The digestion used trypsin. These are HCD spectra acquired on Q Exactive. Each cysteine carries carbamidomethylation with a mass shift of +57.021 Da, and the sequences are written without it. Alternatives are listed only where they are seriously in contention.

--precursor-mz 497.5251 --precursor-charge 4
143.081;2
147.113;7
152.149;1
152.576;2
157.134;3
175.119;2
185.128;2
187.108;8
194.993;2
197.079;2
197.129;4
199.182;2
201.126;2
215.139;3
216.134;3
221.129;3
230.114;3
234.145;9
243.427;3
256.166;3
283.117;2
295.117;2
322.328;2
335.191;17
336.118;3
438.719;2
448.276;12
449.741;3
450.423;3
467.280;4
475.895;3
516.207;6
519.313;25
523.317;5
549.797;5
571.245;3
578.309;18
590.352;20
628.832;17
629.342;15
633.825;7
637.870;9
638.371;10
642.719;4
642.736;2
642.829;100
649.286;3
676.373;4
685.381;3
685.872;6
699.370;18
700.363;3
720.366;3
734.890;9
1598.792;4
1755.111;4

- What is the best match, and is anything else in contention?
  ERDDILRSLGEIAALTSK
Confidence: firm

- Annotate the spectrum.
  y1 = 147.113; y2 = 234.145; y3 = 335.191; y4 = 448.276; y5 = 519.313; y6 = 590.352; b4 = 516.207; b7 2+ = 449.741; b9 2+ = 549.797; b10 2+ = 578.309; b11 2+ = 642.829; b12 2+ = 699.370; b13 2+ = 734.890; y2-H2O = 216.134; b11-H2O 2+ = 633.825; internal-AA = 143.081; internal-IA-CO = 157.134; internal-IA = 185.128; internal-LT-H2O = 197.129; internal-LT = 215.139; internal-IAA = 256.166

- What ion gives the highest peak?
  The signal at m/z 642.829 is annotated b11 2+: the first 11 residues (ERDDILRSLGE), charge 2+.

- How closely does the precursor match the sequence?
  The calculated m/z is 497.5259, so the error is -1.6 ppm.

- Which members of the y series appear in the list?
  y1, y2, y3, y4, y5 and y6.